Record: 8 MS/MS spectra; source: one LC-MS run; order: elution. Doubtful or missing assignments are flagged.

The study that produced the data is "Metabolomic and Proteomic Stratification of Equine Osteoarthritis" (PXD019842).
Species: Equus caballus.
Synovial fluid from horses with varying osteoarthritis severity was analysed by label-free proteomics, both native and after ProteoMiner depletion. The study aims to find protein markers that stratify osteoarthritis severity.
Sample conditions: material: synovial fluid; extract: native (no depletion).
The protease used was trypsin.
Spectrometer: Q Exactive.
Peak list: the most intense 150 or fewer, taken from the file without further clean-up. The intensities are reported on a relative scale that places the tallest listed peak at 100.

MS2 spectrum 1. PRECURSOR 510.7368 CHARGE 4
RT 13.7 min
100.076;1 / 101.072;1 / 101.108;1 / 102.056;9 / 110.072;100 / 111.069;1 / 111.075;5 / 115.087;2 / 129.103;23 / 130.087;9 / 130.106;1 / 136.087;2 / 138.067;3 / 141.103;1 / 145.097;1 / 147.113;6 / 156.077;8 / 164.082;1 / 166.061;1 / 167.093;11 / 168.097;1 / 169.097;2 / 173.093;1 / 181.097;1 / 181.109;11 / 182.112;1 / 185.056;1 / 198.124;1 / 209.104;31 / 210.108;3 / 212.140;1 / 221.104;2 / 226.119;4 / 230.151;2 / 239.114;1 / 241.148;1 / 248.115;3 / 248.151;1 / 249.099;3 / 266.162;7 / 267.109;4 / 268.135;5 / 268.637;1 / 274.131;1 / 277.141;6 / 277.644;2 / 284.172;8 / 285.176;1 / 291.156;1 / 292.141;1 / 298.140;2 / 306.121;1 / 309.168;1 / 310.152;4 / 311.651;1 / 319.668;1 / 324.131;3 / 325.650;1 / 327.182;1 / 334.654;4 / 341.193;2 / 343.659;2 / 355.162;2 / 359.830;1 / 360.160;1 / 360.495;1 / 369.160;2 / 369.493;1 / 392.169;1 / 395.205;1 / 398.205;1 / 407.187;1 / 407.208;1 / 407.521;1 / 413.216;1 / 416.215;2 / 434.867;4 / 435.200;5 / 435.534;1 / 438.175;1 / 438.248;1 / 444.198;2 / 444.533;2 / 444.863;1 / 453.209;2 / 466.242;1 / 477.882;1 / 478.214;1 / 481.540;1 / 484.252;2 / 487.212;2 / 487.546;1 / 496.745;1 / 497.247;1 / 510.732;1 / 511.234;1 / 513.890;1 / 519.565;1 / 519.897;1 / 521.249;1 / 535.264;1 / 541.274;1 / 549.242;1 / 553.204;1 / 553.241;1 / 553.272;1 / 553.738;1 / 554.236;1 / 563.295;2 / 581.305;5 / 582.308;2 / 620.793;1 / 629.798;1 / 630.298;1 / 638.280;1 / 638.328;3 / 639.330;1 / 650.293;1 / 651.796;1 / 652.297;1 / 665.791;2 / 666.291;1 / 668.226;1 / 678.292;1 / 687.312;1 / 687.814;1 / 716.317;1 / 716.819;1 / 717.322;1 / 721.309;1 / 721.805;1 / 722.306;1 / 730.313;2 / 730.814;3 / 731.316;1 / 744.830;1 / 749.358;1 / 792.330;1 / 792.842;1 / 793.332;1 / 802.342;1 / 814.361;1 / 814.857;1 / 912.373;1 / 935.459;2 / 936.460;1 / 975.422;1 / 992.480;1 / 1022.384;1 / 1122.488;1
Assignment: HATKDDNEH[Carbamidomethyl]PQEPAEHK - tentative / HATKDDNE[Carbamidomethyl]HPQEPAEHK - doubtful
Explained peaks, assuming the first: 147.113: y1, 284.172: y2, 413.216: y3, 484.252: y4, 581.305: y5, 291.156: y5++, 935.459: y8, 629.798: y10++, 209.104: b2, 310.152: b3, 438.248: b4, 553.272: b5, 277.141: b5++, 334.654: b6++, 553.241: b9++, 369.160: b9+++, 665.791: b11++, 444.198: b11+++, 730.313: b12++, 487.212: b12+++, 519.565: b13+++, 814.361: b14++, 129.103: y1-H2O, 130.087: y1-NH3, 266.162: y2-H2O, 395.205: y3-H2O, 466.242: y4-H2O, 563.295: y5-H2O, 620.793: y10-H2O++, 792.842: y13-H2O++, 793.332: y13-NH3++, 292.141: b3-H2O, 535.264: b5-H2O, 268.135: b5-H2O++, 650.293: b6-H2O, 325.650: b6-H2O++, 721.309: b12-H2O++, 721.805: b12-NH3++, 181.109: a2, 510.732: precursor++++, 141.103: internal PA-CO, 145.097: internal AT-CO, 169.097: internal PA, 173.093: internal AT, 198.124: internal PQ-CO, 212.140: internal TK-H2O, 226.119: internal PQ, 230.151: internal TK, 239.114: internal EH-CO, 249.099: internal EH-H2O, 267.109: internal EH, 298.140: internal EPA, 306.121: internal EH[Carbamidomethyl]-H2O, 324.131: internal EH[Carbamidomethyl], 355.162: internal PQE, 416.215: internal ATKD, 435.200: internal PAEH, 438.175: internal NEH[Carbamidomethyl], 549.242: internal EH[Carbamidomethyl]PQ, 553.204: internal DNEH[Carbamidomethyl], 652.297: internal PQEPAE, 101.072: imm. Q, 101.108: imm. K, 102.056: imm. E, 110.072: imm. H, 111.075: imm. H iso1, 130.106: y1-H2O iso1, 182.112: a2 iso1, 210.108: b2 iso1, 268.637: b5-H2O++ iso1, 277.644: b5++ iso1, 285.176: y2 iso1, 369.493: b9+++ iso1, 444.533: b11+++ iso1, 444.863: b11+++ iso2, 487.546: b12+++ iso1, 519.897: b13+++ iso1, 553.738: b9++ iso1, 554.236: b9++ iso2, 582.308: y5 iso1, 630.298: y10++ iso1, 666.291: b11++ iso1, 722.306: b12-NH3++ iso1, 730.814: b12++ iso1, 731.316: b12++ iso2, 814.857: b14++ iso1, 936.460: y8 iso1

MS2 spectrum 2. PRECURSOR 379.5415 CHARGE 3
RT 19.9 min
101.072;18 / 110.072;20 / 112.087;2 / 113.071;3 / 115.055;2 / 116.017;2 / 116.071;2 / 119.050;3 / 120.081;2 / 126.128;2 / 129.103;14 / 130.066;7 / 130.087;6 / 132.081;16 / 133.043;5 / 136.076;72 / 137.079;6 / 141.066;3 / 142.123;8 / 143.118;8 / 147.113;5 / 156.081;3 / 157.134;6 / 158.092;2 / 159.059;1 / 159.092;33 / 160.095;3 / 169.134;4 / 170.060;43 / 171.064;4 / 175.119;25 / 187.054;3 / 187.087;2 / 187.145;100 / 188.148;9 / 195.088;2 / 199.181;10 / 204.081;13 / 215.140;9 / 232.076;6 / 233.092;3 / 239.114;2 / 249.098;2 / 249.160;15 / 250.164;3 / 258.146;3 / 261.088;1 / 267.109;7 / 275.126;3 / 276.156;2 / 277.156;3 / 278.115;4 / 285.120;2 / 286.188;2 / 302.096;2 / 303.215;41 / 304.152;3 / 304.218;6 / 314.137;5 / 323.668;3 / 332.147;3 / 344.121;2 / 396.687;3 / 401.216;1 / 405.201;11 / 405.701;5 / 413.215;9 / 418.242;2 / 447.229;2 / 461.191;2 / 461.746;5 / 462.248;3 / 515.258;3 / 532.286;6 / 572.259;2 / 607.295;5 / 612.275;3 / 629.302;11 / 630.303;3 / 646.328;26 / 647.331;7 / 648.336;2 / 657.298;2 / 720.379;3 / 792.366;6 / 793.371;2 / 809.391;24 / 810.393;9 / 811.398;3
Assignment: TLIYNNN[Deamidated]KR - confident
Chemical formula: C49H81N15O16 | Theoretical neutral mass: 1135.5986 Da | Precursor error: +3.6 ppm | Explained intensity: 57% | Order not shown by the fragments: T1-L2
Explained peaks: 175.119: y1, 303.215: y2, 418.242: y3, 532.286: y4, 646.328: y5, 323.668: y5++, 809.391: y6, 405.201: y6++, 461.746: y7++, 215.140: b2, 158.092: y1-NH3, 286.188: y2-NH3, 401.216: y3-NH3, 515.258: y4-NH3, 629.302: y5-NH3, 792.366: y6-NH3, 396.687: y6-NH3++, 187.145: a2, 249.160: internal IY-CO, 277.156: internal IY, 278.115: internal YN, 344.121: internal NNN[Deamidated], 112.087: imm. R-NH3, 136.076: imm. Y, 137.079: imm. Y iso1, 188.148: a2 iso1, 250.164: internal IY-CO iso1, 304.218: y2 iso1, 405.701: y6++ iso1, 462.248: y7++ iso1, 630.303: y5-NH3 iso1, 647.331: y5 iso1, 648.336: y5 iso2, 793.371: y6-NH3 iso1, 810.393: y6 iso1, 811.398: y6 iso2

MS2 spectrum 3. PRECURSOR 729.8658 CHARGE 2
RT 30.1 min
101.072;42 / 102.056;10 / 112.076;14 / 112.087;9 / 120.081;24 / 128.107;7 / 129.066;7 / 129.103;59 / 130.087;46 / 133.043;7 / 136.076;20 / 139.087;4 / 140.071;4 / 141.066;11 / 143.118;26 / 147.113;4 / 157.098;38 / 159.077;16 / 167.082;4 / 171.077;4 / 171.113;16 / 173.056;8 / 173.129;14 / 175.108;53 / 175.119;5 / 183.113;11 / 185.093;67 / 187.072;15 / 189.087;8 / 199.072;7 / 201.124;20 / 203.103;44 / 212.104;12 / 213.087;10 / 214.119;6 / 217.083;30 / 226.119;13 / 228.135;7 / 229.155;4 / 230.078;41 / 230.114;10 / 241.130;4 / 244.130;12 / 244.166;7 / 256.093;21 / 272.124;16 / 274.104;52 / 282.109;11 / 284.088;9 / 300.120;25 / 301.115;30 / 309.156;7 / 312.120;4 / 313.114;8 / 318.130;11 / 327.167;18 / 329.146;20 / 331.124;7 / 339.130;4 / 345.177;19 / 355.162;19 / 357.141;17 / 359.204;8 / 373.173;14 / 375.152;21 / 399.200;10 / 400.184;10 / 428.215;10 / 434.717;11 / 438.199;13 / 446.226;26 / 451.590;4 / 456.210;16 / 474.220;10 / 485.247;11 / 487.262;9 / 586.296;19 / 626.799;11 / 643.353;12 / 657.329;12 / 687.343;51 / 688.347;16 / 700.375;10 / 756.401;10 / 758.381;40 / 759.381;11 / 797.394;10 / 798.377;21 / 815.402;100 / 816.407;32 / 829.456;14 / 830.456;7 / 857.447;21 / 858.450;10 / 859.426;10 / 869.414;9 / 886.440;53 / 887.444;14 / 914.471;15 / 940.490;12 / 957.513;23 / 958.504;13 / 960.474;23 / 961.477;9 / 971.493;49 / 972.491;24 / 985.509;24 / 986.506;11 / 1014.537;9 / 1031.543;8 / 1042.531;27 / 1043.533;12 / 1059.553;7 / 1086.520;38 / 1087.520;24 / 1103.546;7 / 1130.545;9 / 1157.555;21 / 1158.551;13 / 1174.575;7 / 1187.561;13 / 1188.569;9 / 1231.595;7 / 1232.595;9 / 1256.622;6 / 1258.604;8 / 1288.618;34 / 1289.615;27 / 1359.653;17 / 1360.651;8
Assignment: VNDAVTTDGVQT[Dehydrated]TR - doubtful / VNDAVTTDGVQTT[Dehydrated]R - doubtful
Explained peaks, assuming the first: 175.119: y1, 359.204: y3, 487.262: y4, 643.353: y6, 758.381: y7, 859.426: y8, 960.474: y9, 1059.553: y10, 1359.653: y13, 214.119: b2, 329.146: b3, 400.184: b4, 312.120: b3-NH3, 101.072: imm. Q, 112.087: imm. R-NH3, 759.381: y7 iso1, 961.477: y9 iso1, 1360.651: y13 iso1

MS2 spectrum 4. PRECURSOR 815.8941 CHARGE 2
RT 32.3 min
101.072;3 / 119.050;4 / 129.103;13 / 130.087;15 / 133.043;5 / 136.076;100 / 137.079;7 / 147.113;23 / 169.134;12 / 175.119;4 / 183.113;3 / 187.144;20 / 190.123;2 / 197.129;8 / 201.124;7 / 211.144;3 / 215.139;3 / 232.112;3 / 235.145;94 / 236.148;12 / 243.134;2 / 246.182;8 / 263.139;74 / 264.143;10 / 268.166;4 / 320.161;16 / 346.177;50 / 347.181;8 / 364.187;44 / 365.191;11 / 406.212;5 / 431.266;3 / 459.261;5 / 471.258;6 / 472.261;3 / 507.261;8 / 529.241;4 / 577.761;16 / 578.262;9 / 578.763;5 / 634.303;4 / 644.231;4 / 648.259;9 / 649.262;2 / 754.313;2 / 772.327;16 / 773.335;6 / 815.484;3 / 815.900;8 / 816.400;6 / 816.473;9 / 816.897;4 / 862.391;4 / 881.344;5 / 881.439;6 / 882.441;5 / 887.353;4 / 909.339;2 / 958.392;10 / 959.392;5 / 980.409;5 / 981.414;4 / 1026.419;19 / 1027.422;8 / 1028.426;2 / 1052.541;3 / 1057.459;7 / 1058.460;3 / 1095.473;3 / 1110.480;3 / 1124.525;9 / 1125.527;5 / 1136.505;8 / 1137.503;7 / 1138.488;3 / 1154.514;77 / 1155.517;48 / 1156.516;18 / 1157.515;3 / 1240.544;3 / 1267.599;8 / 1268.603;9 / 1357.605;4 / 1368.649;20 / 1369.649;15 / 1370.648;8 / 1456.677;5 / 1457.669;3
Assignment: YVTLPVADQDTC[Carbamidomethyl]VK plus a sodium ion in place of a proton (+21.982 Da), site not determined - fairly confident
Explained peaks: 147.113: y1, 246.182: y2, 406.212: y3, 507.261: y4, 772.327: y6, 887.353: y7, 958.392: y8, 1057.459: y9, 1154.514: y10, 577.761: y10++, 1267.599: y11, 634.303: y11++, 1368.649: y12, 263.139: b2, 364.187: b3, 1124.525: b10, 129.103: y1-H2O, 130.087: y1-NH3, 754.313: y6-H2O, 1136.505: y10-H2O, 346.177: b3-H2O, 459.261: b4-H2O, 235.145: a2, 169.134: internal PV-CO, 183.113: internal VT-H2O, 187.144: internal TL-CO, 197.129: internal PV, 201.124: internal VT, 211.144: internal LP, 215.139: internal TL, 268.166: internal PVA, 648.259: internal PVADQD[Cation:Na], 101.072: imm. Q, 133.043: imm. C(cam), 136.076: imm. Y, 137.079: imm. Y iso1, 236.148: a2 iso1, 264.143: b2 iso1, 347.181: b3-H2O iso1, 365.191: b3 iso1, 578.262: y10++ iso1, 578.763: y10++ iso2, 649.262: internal PVADQD[Cation:Na] iso1, 773.335: y6 iso1, 959.392: y8 iso1, 1058.460: y9 iso1, 1125.527: b10 iso1, 1137.503: y10-H2O iso1, 1155.517: y10 iso1, 1156.516: y10 iso2, 1157.515: y10 iso3, 1268.603: y11 iso1, 1369.649: y12 iso1, 1370.648: y12 iso2

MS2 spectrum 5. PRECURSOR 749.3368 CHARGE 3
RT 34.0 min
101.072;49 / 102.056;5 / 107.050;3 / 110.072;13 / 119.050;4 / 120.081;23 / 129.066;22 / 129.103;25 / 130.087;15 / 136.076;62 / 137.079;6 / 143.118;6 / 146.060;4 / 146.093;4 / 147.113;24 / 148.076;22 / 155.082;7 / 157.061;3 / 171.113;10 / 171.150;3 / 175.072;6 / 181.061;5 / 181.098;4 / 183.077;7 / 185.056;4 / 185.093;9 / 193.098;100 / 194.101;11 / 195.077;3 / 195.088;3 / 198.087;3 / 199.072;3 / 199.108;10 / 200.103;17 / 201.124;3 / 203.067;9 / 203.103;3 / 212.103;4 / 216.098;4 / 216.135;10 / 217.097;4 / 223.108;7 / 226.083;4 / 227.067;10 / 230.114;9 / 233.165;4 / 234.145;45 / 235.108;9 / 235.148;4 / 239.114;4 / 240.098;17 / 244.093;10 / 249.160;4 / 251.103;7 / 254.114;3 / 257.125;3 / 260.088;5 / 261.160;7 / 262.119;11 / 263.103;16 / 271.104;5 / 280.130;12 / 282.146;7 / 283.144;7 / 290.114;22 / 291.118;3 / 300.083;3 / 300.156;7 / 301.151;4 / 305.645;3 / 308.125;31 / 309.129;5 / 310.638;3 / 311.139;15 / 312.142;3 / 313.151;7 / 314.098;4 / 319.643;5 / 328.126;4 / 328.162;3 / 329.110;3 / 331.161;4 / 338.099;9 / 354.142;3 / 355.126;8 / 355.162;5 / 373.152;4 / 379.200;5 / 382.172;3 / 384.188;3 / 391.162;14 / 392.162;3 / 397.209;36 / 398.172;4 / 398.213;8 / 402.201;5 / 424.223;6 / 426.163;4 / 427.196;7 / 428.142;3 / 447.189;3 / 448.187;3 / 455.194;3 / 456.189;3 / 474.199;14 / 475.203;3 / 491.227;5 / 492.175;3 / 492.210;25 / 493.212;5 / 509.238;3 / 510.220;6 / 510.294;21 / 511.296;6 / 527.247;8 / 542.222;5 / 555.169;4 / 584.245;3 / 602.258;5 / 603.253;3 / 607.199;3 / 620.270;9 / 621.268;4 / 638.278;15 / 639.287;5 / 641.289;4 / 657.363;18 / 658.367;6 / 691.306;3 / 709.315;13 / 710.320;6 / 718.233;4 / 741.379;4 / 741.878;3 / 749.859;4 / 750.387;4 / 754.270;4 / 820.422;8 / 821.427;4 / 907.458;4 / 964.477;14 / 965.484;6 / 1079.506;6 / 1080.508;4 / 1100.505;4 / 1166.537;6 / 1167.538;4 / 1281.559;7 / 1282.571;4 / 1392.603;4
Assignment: [Carbamidomethyl]-YSTTQAQQDSDGSYFLYSK - leaning
Explained peaks: 147.113: y1, 234.145: y2, 397.209: y3, 199.108: y3++, 510.294: y4, 657.363: y5, 820.422: y6, 907.458: y7, 964.477: y8, 1079.506: y9, 1166.537: y10, 1281.559: y11, 641.289: y11++, 308.125: b2, 510.220: b4, 638.278: b5, 709.315: b6, 129.103: y1-H2O, 130.087: y1-NH3, 216.135: y2-H2O, 379.200: y3-H2O, 402.201: y6-NH3++, 1392.603: y12-NH3, 290.114: b2-H2O, 391.162: b3-H2O, 492.210: b4-H2O, 620.270: b5-H2O, 691.306: b6-H2O, 193.098: a1, 280.130: a2, 175.072: internal DS-CO, 185.056: internal DS-H2O, 185.093: internal TT-H2O, 200.103: internal QA, 203.067: internal DS, 203.103: internal TT, 212.103: internal TQ-H2O, 216.098: internal QD-CO, 223.108: internal SY-CO, 230.114: internal TQ, 233.165: internal FL-CO, 244.093: internal QD, 251.103: internal SY, 257.125: internal QQ, 260.088: internal SDG, 261.160: internal FL, 283.144: internal YF-CO, 301.151: internal TQA, 311.139: internal YF, 313.151: internal TTQ-H2O, 328.162: internal QAQ, 331.161: internal TTQ, 398.172: internal SYF, 424.223: internal YFL, 455.194: internal GSYF, 101.072: imm. Q, 120.081: imm. F, 136.076: imm. Y, 137.079: imm. Y iso1, 194.101: a1 iso1, 235.148: y2 iso1, 291.118: b2-H2O iso1, 309.129: b2 iso1, 312.142: internal YF iso1, 392.162: b3-H2O iso1, 398.213: y3 iso1, 493.212: b4-H2O iso1, 511.296: y4 iso1, 621.268: b5-H2O iso1, 639.287: b5 iso1, 658.367: y5 iso1, 710.320: b6 iso1, 821.427: y6 iso1, 965.484: y8 iso1, 1080.508: y9 iso1, 1167.538: y10 iso1, 1282.571: y11 iso1

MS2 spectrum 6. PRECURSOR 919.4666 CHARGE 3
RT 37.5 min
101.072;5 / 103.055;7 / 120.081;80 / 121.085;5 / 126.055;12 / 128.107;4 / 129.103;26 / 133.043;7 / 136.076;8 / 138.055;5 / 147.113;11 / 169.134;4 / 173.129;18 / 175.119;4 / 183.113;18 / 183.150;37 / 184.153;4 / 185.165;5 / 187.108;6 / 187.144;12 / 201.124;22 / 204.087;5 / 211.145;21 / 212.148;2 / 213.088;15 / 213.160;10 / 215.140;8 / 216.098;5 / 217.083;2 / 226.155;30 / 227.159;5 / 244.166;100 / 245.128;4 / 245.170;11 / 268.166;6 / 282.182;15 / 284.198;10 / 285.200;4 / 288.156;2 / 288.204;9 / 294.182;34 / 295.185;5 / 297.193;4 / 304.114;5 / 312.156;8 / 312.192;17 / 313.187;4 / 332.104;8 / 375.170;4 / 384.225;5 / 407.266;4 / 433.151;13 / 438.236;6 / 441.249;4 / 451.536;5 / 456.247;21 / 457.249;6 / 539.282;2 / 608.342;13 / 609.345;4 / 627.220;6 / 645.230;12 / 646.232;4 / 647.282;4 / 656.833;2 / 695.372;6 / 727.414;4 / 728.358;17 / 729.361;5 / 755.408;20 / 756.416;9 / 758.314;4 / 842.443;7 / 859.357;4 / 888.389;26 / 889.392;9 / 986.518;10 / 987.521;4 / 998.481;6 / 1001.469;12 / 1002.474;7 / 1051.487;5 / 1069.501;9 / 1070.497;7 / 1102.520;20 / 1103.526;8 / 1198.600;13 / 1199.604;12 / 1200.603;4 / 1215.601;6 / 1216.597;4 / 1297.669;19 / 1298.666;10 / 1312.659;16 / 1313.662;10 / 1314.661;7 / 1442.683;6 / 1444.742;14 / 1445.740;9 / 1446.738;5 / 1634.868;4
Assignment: VTVSSESPKAPDVFPLTIC[Carbamidomethyl]GNTPDPK - confident
Chemical formula: C121H194N30O41S | Theoretical neutral mass: 2755.3738 Da | Precursor error: +1.5 ppm | Explained intensity: 79% | Order not shown by the fragments: V1-T2, V3-A10, P11-D12, G20-T22, P23-D24
Explained peaks: 147.113: y1, 244.166: y2, 456.247: y4, 728.358: y7, 888.389: y8, 1001.469: y9, 1102.520: y10, 1215.601: y11, 1312.659: y12, 656.833: y12++, 201.124: b2, 986.518: b10, 1198.600: b12, 1297.669: b13, 1444.742: b14, 129.103: y1-H2O, 226.155: y2-H2O, 438.236: y4-H2O, 539.282: y5-H2O, 183.113: b2-H2O, 282.182: b3-H2O, 173.129: a2, 183.150: internal PL-CO, 187.108: internal VS, 187.144: internal LT-CO, 211.145: internal PL, 213.088: internal PD, 215.140: internal LT, 216.098: internal NT, 217.083: internal SE, 245.128: internal FP, 288.156: internal TVS, 294.182: internal PLT-H2O, 297.193: internal PKA, 304.114: internal SSE, 312.156: internal PDV, 312.192: internal PLT, 313.187: internal SPK, 332.104: internal C[Carbamidomethyl]GN, 375.170: internal TIC[Carbamidomethyl], 384.225: internal SPKA, 433.151: internal C[Carbamidomethyl]GNT, 608.342: internal PKAPDV, 120.081: imm. F, 133.043: imm. C(cam), 121.085: imm. F iso1, 184.153: internal PL-CO iso1, 212.148: internal PL iso1, 227.159: y2-H2O iso1, 245.170: y2 iso1, 295.185: internal PLT-H2O iso1, 457.249: y4 iso1, 609.345: internal PKAPDV iso1, 729.361: y7 iso1, 889.392: y8 iso1, 987.521: b10 iso1, 1002.474: y9 iso1, 1103.526: y10 iso1, 1199.604: b12 iso1, 1200.603: b12 iso2, 1216.597: y11 iso1, 1298.666: b13 iso1, 1313.662: y12 iso1, 1314.661: y12 iso2, 1445.740: b14 iso1, 1446.738: b14 iso2

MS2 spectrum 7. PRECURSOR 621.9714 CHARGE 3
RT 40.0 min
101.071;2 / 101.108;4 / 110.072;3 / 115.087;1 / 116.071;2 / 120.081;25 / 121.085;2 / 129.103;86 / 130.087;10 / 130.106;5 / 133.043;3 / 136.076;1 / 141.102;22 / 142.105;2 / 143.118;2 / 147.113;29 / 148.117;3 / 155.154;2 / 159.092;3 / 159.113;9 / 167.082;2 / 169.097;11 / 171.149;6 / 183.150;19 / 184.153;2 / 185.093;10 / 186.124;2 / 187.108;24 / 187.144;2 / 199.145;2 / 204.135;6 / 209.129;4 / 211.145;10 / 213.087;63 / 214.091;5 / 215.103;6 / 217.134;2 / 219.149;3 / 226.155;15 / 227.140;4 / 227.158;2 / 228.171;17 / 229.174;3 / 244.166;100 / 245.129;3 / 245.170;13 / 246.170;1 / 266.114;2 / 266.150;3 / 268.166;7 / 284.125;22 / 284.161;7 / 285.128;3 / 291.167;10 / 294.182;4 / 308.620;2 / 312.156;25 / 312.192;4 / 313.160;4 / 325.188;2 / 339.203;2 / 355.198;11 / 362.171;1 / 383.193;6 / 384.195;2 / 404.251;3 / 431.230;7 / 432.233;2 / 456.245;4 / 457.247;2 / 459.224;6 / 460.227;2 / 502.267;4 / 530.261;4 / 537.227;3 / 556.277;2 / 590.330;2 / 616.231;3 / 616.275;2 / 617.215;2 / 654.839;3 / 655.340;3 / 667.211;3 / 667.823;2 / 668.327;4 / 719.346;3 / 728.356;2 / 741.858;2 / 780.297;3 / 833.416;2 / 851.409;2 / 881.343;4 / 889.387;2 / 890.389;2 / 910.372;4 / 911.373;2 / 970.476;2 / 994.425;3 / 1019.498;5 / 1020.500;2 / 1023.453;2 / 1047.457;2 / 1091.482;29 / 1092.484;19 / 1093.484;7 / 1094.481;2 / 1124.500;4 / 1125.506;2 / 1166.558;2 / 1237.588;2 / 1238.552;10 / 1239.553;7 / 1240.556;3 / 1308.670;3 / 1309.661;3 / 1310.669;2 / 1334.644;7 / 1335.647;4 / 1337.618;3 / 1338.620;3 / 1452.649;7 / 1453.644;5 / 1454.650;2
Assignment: APDVFPLTIC[Carbamidomethyl]GNTPDPK and a sodium ion in place of a proton (+21.982 Da), position not fixed by the fragments - fairly confident
Explained peaks: 147.113: y1, 244.166: y2, 910.372: y8, 1023.453: y9, 1124.500: y10, 1237.588: y11, 1334.644: y12, 667.823: y12++, 169.097: b2, 284.125: b3, 383.193: b4, 530.261: b5, 129.103: y1-H2O, 130.087: y1-NH3, 226.155: y2-H2O, 227.140: y2-NH3, 266.114: b3-H2O, 141.102: a2, 355.198: a4, 502.267: a5, 294.182: internal PLT-H2O, 312.156: internal PDV, 312.192: internal PLT, 362.171: internal DVF, 459.224: internal PDVF, 556.277: internal PDVFP, 101.108: imm. K, 120.081: imm. F, 133.043: imm. C(cam), 121.085: imm. F iso1, 130.106: y1-H2O iso1, 142.105: a2 iso1, 148.117: y1 iso1, 227.158: y2-H2O iso1, 245.170: y2 iso1, 246.170: y2 iso2, 285.128: b3 iso1, 313.160: internal PDV iso1, 384.195: b4 iso1, 460.227: internal PDVF iso1, 668.327: y12++ iso1, 911.373: y8 iso1, 1125.506: y10 iso1, 1335.647: y12 iso1

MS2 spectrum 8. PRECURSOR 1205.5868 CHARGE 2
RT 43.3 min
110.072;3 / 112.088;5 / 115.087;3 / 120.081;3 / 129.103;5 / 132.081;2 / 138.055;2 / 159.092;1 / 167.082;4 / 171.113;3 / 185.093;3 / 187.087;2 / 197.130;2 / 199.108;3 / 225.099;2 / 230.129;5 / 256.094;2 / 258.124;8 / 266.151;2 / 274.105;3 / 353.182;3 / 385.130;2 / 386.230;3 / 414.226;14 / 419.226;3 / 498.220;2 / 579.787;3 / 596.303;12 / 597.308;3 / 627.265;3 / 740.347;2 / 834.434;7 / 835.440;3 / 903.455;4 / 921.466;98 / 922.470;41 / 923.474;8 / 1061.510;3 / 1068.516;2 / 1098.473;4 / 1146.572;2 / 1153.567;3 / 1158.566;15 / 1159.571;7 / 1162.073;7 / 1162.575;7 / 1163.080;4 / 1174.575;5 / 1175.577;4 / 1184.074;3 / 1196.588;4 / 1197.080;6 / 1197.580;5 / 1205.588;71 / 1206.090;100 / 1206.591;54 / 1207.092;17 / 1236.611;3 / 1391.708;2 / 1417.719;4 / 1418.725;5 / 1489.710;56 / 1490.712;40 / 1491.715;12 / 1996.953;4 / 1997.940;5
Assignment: no peptide assigned